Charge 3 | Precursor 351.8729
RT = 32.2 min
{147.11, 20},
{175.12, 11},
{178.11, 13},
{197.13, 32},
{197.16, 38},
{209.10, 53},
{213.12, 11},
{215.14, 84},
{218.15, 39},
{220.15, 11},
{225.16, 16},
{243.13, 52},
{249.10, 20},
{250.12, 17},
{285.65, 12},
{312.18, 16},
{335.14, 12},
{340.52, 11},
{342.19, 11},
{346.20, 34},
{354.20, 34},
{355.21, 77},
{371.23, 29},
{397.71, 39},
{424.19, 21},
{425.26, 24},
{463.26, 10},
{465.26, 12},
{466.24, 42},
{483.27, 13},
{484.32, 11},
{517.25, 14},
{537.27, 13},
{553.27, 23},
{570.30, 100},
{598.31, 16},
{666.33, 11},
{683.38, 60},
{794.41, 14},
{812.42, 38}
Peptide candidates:
#1 KIEISQHAK	very strong, 99%
Modified residues: none; Formula: C46H80N14O14; Calculated mass: 1052.5978 Da; Precursor mass error: -0.9 ppm; Bonds covered: 8 of 8; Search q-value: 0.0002; Order not fixed by the main ion series: none
Fragment matches:
- 147.11: y1
- 178.11: y3^2+
- 209.10: internal-HA
- 215.14: internal-IE-CO
- 218.15: y2
- 225.16: b2-NH3
- 243.13: internal-IE
- 285.65: y5^2+
- 342.19: y6^2+
- 346.20: p-NH3^3+
- 354.20: b3-NH3
- 355.21: y3
- 371.23: b3
- 397.71: y7-H2O^2+
- 424.19: internal-SQHA
- 463.26: y8^2+
- 465.26: y4-H2O
- 466.24: y4-NH3
- 483.27: y4
- 553.27: y5-NH3
- 570.30: y5
- 683.38: y6
- 794.41: y7-H2O
- 812.42: y7

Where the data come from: Taxon: Rattus norvegicus. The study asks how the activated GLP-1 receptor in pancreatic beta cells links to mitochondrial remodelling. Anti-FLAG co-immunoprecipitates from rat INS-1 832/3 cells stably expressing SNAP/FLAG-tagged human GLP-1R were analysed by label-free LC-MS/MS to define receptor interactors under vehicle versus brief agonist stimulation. Recorded for this sample: material: beta cell line (insulinoma cells); extract: anti-FLAG co-immunoprecipitate, on-bead tryptic digest. Cleavage enzyme: trypsin. Instrument used: Q Exactive. Fragmentation used: HCD.